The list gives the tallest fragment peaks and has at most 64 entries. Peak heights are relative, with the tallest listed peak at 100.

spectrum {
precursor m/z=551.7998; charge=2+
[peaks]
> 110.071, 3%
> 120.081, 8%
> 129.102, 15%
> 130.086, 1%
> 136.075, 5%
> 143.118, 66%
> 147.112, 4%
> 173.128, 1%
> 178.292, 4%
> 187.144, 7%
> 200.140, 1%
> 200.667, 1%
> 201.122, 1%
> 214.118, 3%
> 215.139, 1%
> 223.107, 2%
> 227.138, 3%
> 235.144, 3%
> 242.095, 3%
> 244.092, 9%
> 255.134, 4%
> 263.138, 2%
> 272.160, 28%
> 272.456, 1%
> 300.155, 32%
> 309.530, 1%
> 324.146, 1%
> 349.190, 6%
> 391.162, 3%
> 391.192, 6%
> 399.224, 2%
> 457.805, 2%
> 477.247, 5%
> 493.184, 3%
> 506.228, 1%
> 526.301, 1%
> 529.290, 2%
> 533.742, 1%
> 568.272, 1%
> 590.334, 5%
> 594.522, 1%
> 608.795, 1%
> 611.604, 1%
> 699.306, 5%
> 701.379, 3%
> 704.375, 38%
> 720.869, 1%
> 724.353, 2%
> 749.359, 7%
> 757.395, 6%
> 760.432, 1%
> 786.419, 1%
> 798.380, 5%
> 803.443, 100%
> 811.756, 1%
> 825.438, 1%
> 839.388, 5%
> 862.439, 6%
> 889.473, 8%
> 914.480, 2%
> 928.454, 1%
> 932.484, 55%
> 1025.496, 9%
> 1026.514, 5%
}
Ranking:
1. [Carbamidomethyl]-LEVNLQAMK - 0.75
What each peak is:
mz,ion
129.102,y1-H2O
130.086,y1-NH3
143.118,a1
147.112,y1
214.118,internal VN
272.160,a2
300.155,b2
349.190,y3
399.224,b3
477.247,y4
590.334,y5
704.375,y6
786.419,y7-NH3
803.443,y7
825.438,b7
914.480,y8-H2O
932.484,y8

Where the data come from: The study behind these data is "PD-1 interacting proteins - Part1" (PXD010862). The sample analysed here came from Mus musculus. Sample conditions: material: CD4+ effector T cells; extract: Strep-Tactin affinity purification of PD-1 complexes. Proteins were subjected to digestion with trypsin. The instrument used was Orbitrap Fusion Lumos. Processing: isotope clusters collapsed and converted to charge 1; other peaks left as measured.